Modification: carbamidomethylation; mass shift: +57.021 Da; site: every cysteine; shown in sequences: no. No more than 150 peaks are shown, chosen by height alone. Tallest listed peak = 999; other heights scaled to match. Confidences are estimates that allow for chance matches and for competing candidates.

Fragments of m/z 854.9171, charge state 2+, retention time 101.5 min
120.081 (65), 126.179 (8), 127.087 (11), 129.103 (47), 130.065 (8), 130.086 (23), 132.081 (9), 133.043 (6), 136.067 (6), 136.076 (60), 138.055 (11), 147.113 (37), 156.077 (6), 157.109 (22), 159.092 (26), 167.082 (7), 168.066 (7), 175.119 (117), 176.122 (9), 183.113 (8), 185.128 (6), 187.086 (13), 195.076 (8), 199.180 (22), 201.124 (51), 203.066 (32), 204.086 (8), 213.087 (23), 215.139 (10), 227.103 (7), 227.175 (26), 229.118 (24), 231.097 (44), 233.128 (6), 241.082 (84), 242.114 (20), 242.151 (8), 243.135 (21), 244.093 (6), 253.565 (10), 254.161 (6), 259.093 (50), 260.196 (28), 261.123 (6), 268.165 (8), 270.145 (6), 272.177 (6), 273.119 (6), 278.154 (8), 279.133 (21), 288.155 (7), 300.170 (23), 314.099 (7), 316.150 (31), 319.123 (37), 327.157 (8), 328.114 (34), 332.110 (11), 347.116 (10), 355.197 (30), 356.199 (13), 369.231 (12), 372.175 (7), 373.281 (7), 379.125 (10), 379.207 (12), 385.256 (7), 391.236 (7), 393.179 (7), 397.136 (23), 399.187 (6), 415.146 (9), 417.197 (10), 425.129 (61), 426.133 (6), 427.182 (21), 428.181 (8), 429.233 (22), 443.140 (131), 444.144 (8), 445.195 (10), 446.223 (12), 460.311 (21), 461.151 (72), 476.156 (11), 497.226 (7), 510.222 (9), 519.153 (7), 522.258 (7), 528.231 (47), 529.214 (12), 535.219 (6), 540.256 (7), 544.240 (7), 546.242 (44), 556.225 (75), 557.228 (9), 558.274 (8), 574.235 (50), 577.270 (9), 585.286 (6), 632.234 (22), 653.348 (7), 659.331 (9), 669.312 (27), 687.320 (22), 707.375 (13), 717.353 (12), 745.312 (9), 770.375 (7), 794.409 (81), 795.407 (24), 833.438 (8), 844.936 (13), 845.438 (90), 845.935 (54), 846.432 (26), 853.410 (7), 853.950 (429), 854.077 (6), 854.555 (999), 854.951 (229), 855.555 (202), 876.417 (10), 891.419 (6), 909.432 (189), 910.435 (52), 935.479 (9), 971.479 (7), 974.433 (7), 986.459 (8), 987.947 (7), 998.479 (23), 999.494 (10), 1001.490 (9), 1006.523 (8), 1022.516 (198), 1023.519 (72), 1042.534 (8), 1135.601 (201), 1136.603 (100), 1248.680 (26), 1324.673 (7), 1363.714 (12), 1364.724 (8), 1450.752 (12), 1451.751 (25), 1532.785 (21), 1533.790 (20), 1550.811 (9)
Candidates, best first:
- EESDILLDSCSSILK, probability 99%
Molecular formula: C71H121N17O29S
Mass error: -2.4 ppm
Intensity explained: 38%
Cleavages seen: 12 of 14
Taxon: Nematostella vectensis
Precursor neutral mass: 1707.820 Da
Peak assignments:
y1-H2O	129.103
y1-NH3	130.086
imm. C(cam)	133.043
y1	147.113
int(SI-H2O)	183.113
int(IL-CO)	199.180
int(SI)	201.124
int(SD)	203.066
int(IL)	227.175
int(DI)	229.118
a2	231.097
b2-H2O	241.082
b2	259.093
y2	260.196
int(SSI-H2O)	270.145
int(SSI)	288.155
int(ESD-H2O)	314.099
int(SDI)	316.150
b3-H2O	328.114
int(ESD)	332.110
y3	373.281
int(SDIL)	429.233
b4-H2O	443.140
b4-H2O 13C	444.144
int(ESDI)	445.195
y4	460.311
b4	461.151
a5	546.242
b5-H2O	556.225
b5-H2O 13C	557.228
b5	574.235
b6-H2O	669.312
b6	687.320
y6	707.375
y7	794.409
y7 13C	795.407
y8-H2O	891.419
y8	909.432
y8 13C	910.435
y9	1022.516
y9 13C	1023.519
y10	1135.601
y10 13C	1136.603
y11	1248.680
y12	1363.714
y12 13C	1364.724
y13	1450.752

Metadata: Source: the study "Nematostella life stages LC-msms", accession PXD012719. Species of origin: Nematostella vectensis. Proteolysis was carried out with trypsin. Instrument = Q Exactive; fragmentation = HCD.